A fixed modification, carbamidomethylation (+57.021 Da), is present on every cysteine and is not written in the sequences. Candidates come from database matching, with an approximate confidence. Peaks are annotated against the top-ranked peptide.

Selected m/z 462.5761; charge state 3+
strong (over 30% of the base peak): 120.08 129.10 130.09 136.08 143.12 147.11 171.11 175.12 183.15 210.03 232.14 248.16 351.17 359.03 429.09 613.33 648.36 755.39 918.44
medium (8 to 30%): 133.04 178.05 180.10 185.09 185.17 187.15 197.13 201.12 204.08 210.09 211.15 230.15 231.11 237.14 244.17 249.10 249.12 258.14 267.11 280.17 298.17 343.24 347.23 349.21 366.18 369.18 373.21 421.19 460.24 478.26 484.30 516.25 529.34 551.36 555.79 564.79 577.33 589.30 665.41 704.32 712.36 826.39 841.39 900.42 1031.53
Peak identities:
y1	147.11
y2	248.16
y3	347.23
y4	484.30
y5	613.33
y7	918.44
y8	1031.53
y9 2+	564.79
b2	171.11
b3	258.14
y1-H2O	129.10
y1-NH3	130.09
y7-H2O	900.42
y9-H2O 2+	555.79
b7-H2O	755.39
a2	143.12
a3	230.15
EHV internal	366.18
PLSW[Dioxidation] internal	516.25
Suggested sequence: LGSPLSW[Dioxidation]EHVTK (0.90)
PTMs: dioxidation on W7 | Calculated monoisotopic mass: 1384.6987 Da | Precursor mass error: +5.6 ppm | Backbone bonds with an ion: 9 of 11 | Order taken from the database: L1-G2, S6-W7

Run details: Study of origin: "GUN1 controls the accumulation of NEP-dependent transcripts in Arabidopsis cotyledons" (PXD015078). The sample was obtained from Arabidopsis thaliana. Sample conditions: strain: Col-0; genotype: wild type; material: seedlings (cotyledons); treatment: lincomycin; time: 6 days after sowing; extract: soluble protein fraction. The digest was prepared with trypsin. Instrument | Q Exactive.